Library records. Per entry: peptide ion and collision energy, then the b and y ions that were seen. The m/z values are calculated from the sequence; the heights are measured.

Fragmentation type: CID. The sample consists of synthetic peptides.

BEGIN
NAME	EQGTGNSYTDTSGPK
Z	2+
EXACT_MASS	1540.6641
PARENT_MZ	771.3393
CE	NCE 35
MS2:
705.341:999 [y7] 955.437:667 [y9] 868.405:598 [y8] 1126.501:500 [y11]
604.294:364 [y6] 706.818:363 [y14^2] 642.789:354 [y13^2] 1284.570:309 [y13]
1069.480:273 [y10] 489.267:174 [y5] 301.187:107 [y3] 614.278:99 [y12^2]
388.219:92 [y4] 1053.412:72 [b10] 1227.549:52 [y12] 938.385:41 [b9]
563.754:29 [y11^2] 674.274:28 [b7] 258.108:28 [b2] 587.242:28 [b6]
535.243:25 [y10^2] 353.174:20 [y7^2] 244.166:19 [y2] 416.178:16 [b4]
478.222:12 [y9^2] 837.337:12 [b8] 1241.492:10 [b12] 315.130:8 [b3]
1412.629:6 [y14] 1298.513:2 [b13]
END

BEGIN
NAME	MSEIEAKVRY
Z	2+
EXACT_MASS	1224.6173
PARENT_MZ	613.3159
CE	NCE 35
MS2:
765.425:999 [y6] 522.779:946 [b9^2] 636.383:798 [y5] 547.796:672 [y9^2]
878.509:407 [y7] 437.251:388 [y3] 565.346:348 [y4] 504.280:292 [y8^2]
439.758:280 [y7^2] 348.122:277 [b3] 338.182:254 [y2] 590.249:159 [b5]
1007.552:145 [y8] 888.450:128 [b8] 1094.584:115 [y9] 461.206:106 [b4]
219.080:78 [b2] 661.286:63 [b6] 789.381:47 [b7] 318.695:34 [y5^2]
383.216:28 [y6^2] 1044.551:25 [b9] 182.081:19 [y1] 444.728:9 [b8^2]
395.194:4 [b7^2]
END

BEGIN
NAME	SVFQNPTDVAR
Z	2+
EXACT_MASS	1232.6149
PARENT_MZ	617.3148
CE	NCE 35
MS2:
524.265:999 [y9^2] 658.352:616 [y6] 772.395:419 [y7] 576.278:215 [b5]
900.453:126 [y8] 1047.522:89 [y9] 345.224:64 [y3] 462.235:64 [b4]
246.156:55 [y2] 460.251:54 [y4] 450.730:51 [y8^2] 334.176:47 [b3]
988.473:32 [b9] 1059.510:28 [b10] 889.405:28 [b8] 561.299:27 [y5]
774.378:17 [b7] 573.799:15 [y10^2] 187.108:14 [b2] 673.330:9 [b6]
175.119:8 [y1] 329.680:8 [y6^2] 386.701:8 [y7^2] 281.153:1 [y5^2]
END

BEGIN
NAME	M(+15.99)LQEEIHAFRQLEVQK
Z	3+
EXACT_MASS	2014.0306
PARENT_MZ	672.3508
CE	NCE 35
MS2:
877.963:999 [y14^2] 813.934:590 [y13^2] 636.314:337 [b10^2] 628.349:197 [y10^2]
749.412:195 [y12^2] 934.505:185 [y15^2] 934.970:185 [b15^2] 559.819:167 [y9^2]
870.941:128 [b14^2] 684.891:126 [y11^2] 821.406:117 [b13^2] 389.185:70 [b3]
524.301:59 [y8^2] 261.127:57 [b2] 374.240:46 [y3] 647.271:39 [b5]
503.282:35 [y4] 518.228:33 [b4] 897.413:30 [b7] 756.885:22 [b12^2]
760.355:19 [b6] 450.767:18 [y7^2] 700.343:17 [b11^2] 968.451:16 [b8]
900.526:12 [y7] 744.425:12 [y6] 275.171:12 [y2] 1118.632:10 [y9]
558.263:9 [b9^2] 1255.691:7 [y10] 1115.519:7 [b9] 252.145:5 [y4^2]
1047.595:5 [y8] 449.210:4 [b7^2] 1271.620:3 [b10] 1512.763:1 [b12]
1399.679:1 [b11]
END

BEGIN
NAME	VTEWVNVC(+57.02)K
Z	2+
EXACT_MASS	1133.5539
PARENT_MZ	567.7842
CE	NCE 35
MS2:
934.445:999 [y7] 805.403:815 [y6] 520.255:664 [y4] 619.323:554 [y5]
615.314:231 [b5] 516.245:225 [b4] 518.250:209 [y8^2] 307.143:208 [y2]
467.726:180 [y7^2] 201.123:146 [b2] 406.212:123 [y3] 1035.493:123 [y8]
828.425:116 [b7] 988.456:109 [b8] 330.166:69 [b3] 729.357:62 [b6]
403.205:13 [y6^2] 310.165:6 [y5^2] 260.631:4 [y4^2]
END

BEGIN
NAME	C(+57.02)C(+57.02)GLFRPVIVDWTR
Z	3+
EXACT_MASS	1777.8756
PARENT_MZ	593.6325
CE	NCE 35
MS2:
729.914:999 [y12^2] 644.862:422 [y10^2] 571.327:184 [y9^2] 577.273:162 [y4]
462.246:144 [y3] 676.341:143 [y5] 552.278:142 [b9^2] 495.736:114 [b8^2]
701.404:107 [y11^2] 809.930:87 [y13^2] 321.069:87 [b2] 789.425:71 [y6]
985.547:70 [y8] 378.090:63 [b3] 397.675:51 [b6^2] 659.326:50 [b11^2]
990.465:49 [b8] 493.277:49 [y8^2] 446.202:46 [b7^2] 491.174:46 [b4]
601.812:35 [b10^2] 638.242:24 [b5] 802.889:24 [b13^2] 276.167:24 [y2]
794.344:20 [b6] 338.674:17 [y5^2] 395.216:16 [y6^2] 752.365:15 [b12^2]
888.494:12 [y7] 1103.549:9 [b9] 175.119:6 [y1] 289.140:5 [y4^2]
1202.617:2 [b10] 891.396:1 [b7]
END

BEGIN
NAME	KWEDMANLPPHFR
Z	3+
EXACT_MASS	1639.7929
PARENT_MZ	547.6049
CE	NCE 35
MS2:
653.352:999 [y5] 541.782:634 [y9^2] 327.180:565 [y5^2] 476.262:468 [y8^2]
875.372:390 [b7] 556.299:292 [y4] 756.856:274 [y12^2] 988.456:223 [b8]
494.731:217 [b8^2] 690.292:98 [b5] 438.189:87 [b7^2] 663.817:63 [y11^2]
761.329:62 [b6] 383.722:60 [y6^2] 459.246:58 [y3] 278.653:49 [y4^2]
559.251:47 [b4] 175.119:47 [y1] 322.187:44 [y2] 733.848:43 [b12^2]
440.743:42 [y7^2] 444.224:42 [b3] 766.436:38 [y6] 599.295:34 [y10^2]
230.127:32 [y3^2] 880.479:30 [y7] 381.168:23 [b6^2] 660.314:14 [b11^2]
315.182:14 [b2] 951.516:9 [y8] 543.258:3 [b9^2] 280.129:3 [b4^2]
158.094:3 [b2^2] 1082.556:2 [y9] 1085.508:1 [b9]
END

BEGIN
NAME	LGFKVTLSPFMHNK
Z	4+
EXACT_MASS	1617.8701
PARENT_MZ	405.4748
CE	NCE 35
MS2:
529.255:999 [y4] 537.774:938 [y9^2] 487.250:828 [y8^2] 587.308:792 [y10^2]
773.376:539 [y6] 171.113:525 [b2] 398.215:507 [y3] 646.392:489 [b6]
434.573:427 [y11^3] 323.700:381 [b6^2] 676.324:364 [y5] 423.758:361 [b8^2]
380.242:349 [b7^2] 358.852:347 [y9^3] 502.603:311 [y13^3] 472.284:302 [b9^2]
261.156:290 [y2] 651.355:260 [y11^2] 545.345:253 [b5] 545.818:253 [b10^2]
287.474:243 [y7^3] 446.276:190 [b4] 325.169:180 [y8^3] 759.476:154 [b7]
265.131:141 [y4^2] 273.176:135 [b5^2] 258.464:132 [y6^3] 199.611:121 [y3^2]
338.665:119 [y5^2] 846.508:119 [b8] 453.581:90 [b12^3] 860.408:86 [y7]
177.090:84 [y4^3] 318.181:82 [b3] 147.113:67 [y1] 226.113:51 [y5^3]
223.642:34 [b4^2] 611.339:17 [b11^2] 131.081:16 [y2^2] 973.492:14 [y8]
724.890:7 [y12^2] 1090.630:5 [b10] 133.410:5 [y3^3] 753.400:3 [y13^2]
1074.540:2 [y9]
END

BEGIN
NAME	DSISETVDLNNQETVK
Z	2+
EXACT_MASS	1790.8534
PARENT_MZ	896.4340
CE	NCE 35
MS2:
832.416:999 [y7] 1060.527:814 [y9] 1260.643:248 [y11] 718.373:201 [y6]
847.368:193 [b8] 1159.595:174 [y10] 945.500:169 [y8] 1645.755:157 [b15]
732.341:134 [b7] 960.452:112 [b9] 738.862:109 [y13^2] 1445.639:103 [b13]
1316.596:102 [b12] 633.273:102 [b6] 1476.718:96 [y13] 476.271:70 [y4]
795.404:65 [y14^2] 1074.495:63 [b10] 347.229:48 [y3] 1546.687:46 [b14]
1389.686:41 [y12] 604.330:39 [y5] 838.921:37 [y15^2] 1188.538:37 [b11]
695.346:20 [y12^2] 532.225:10 [b5] 403.182:9 [b4] 473.254:5 [y8^2]
580.301:5 [y10^2]
END

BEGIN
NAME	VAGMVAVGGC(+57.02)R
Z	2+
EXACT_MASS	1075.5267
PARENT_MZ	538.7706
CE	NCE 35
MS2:
619.298:999 [y6] 449.193:970 [y4] 718.366:603 [y7] 628.349:503 [b7]
529.280:491 [b6] 548.261:447 [y5] 458.243:399 [b5] 359.175:300 [b4]
392.171:272 [y3] 906.428:237 [y9] 685.370:150 [b8] 228.134:114 [b3]
453.718:90 [y9^2] 489.236:61 [y10^2] 171.113:52 [b2] 335.150:36 [y2]
849.407:32 [y8] 902.422:28 [b10] 742.392:25 [b9] 977.466:22 [y10]
175.119:16 [y1] 425.207:15 [y8^2] 310.153:3 [y6^2]
END

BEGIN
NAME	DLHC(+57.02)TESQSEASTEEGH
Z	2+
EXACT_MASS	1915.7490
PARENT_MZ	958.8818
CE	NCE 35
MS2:
844.826:999 [y15^2] 901.368:476 [y16^2] 1161.465:343 [y11] 1258.500:315 [b11]
659.263:305 [y6] 730.300:299 [y7] 946.375:299 [y9] 1551.586:251 [y14]
756.298:235 [b6] 1391.556:195 [y13] 1290.508:160 [y12] 859.343:153 [y8]
1187.463:148 [b10] 843.330:138 [b7] 572.231:135 [y5] 1761.687:121 [b16]
366.177:113 [b3] 1058.421:113 [b9] 971.389:110 [b8] 1345.532:90 [b12]
526.208:87 [b4] 1704.665:77 [b15] 1074.433:76 [y10] 1575.623:66 [b14]
471.183:57 [y4] 627.255:57 [b5] 342.141:57 [y3] 881.347:42 [b16^2]
1446.580:34 [b13] 696.281:14 [y13^2] 629.754:13 [b11^2] 486.198:12 [b8^2]
594.235:11 [b10^2] 776.297:11 [y14^2] 788.315:10 [b14^2] 723.794:10 [b13^2]
673.270:8 [b12^2] 581.236:8 [y11^2] 1688.645:6 [y15] 645.758:5 [y12^2]
430.175:4 [y8^2]
END

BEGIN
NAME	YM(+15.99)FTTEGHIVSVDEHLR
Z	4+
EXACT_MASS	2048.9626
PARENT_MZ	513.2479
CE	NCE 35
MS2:
497.923:999 [y13^3] 746.381:678 [y13^2] 492.200:359 [b8^2] 311.106:341 [b2]
748.840:292 [b13^2] 796.905:234 [y14^2] 629.640:219 [y16^3] 277.656:214 [y4^2]
669.331:200 [y5] 477.754:189 [y8^2] 534.296:159 [y9^2] 631.336:153 [y11^2]
695.857:149 [y12^2] 288.203:140 [y2] 855.432:111 [y7] 425.262:103 [y3]
458.174:100 [b3] 554.305:93 [y4] 428.220:87 [y7^2] 602.825:82 [y10^2]
175.119:80 [y1] 402.219:75 [y10^3] 548.742:74 [b9^2] 213.135:72 [y3^2]
598.276:67 [b10^2] 384.704:55 [y6^2] 954.500:54 [y8] 588.263:49 [b15^3]
464.241:49 [y12^3] 335.169:42 [y5^2] 768.400:38 [y6] 789.312:37 [b6]
641.792:31 [b11^2] 185.440:23 [y4^3] 559.222:22 [b4] 691.326:20 [b12^2]
1195.545:19 [b10] 938.433:16 [b16^2] 660.270:14 [b5] 1067.584:13 [y9]
983.393:12 [b8] 870.439:11 [y15^2] 846.334:8 [b7] 1096.477:8 [b9]
881.891:4 [b15^2] 1282.577:1 [b11] 1496.673:1 [b13] 1261.665:1 [y11]
1204.643:1 [y10]
END

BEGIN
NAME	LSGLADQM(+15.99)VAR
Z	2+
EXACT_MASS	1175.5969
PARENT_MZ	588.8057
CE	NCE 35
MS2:
806.383:999 [y7] 735.345:650 [y6] 488.748:385 [y9^2] 557.293:278 [b6]
620.318:217 [y5] 532.264:212 [y10^2] 976.488:185 [y9] 442.266:158 [b5]
258.145:133 [b3] 492.260:122 [y4] 246.156:120 [y2] 371.229:118 [b4]
1002.492:92 [b10] 403.695:77 [y7^2] 345.224:73 [y3] 931.455:73 [b9]
919.467:51 [y8] 460.237:51 [y8^2] 175.119:38 [y1] 201.123:35 [b2]
685.352:31 [b7] 832.387:30 [b8] 1063.520:26 [y10] 310.663:8 [y5^2]
368.176:5 [y6^2]
END